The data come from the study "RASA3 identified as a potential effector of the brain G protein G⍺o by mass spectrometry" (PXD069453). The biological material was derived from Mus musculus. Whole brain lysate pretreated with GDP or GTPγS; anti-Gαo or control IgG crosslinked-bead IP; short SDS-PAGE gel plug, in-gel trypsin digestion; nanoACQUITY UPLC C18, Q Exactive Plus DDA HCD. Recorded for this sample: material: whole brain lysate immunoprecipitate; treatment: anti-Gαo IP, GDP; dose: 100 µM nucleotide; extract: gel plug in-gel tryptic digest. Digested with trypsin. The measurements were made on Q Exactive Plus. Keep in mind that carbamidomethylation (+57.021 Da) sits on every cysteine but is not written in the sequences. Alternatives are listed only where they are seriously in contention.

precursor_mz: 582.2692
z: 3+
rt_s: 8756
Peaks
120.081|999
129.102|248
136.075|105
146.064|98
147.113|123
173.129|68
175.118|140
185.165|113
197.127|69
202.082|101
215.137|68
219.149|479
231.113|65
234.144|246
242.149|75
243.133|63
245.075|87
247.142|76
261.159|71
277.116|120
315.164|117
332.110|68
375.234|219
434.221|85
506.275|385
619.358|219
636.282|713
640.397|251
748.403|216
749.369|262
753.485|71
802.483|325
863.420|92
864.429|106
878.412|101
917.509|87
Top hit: NSIEFFEEISDEASK - 0.99
Chemical formula: C76H113N17O30
Calculated mass: 1743.7839 Da
Mass error: +1.1 ppm
Matched intensity: 51%
Bond coverage: 8 of 14
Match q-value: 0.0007
Protein: Ankyrin-2 (Ank2, Q8C8R3)
Protein positions: 3426-3440
Order taken from the database: N1-S2, E4-E7, S10-D11, E12-A13
Interpreted peaks: 120.081 immonium F, 129.102 y1-H2O, 147.113 y1, 202.082 b2, 215.137 int. IE-CO, 234.144 y2, 243.133 int. IE, 245.075 int. DE, 277.116 int. EF, 315.164 b3, 332.110 int. SDE, 434.221 y4, 636.282 y6, 749.369 y7, 878.412 y8
Probable co-eluting peptide: KLVLGELQDELMTVR [z=3] - 175.118 y1, 375.234 y3, 506.275 y4, 619.358 y5, 640.397 b6, 748.403 y6, 753.485 b7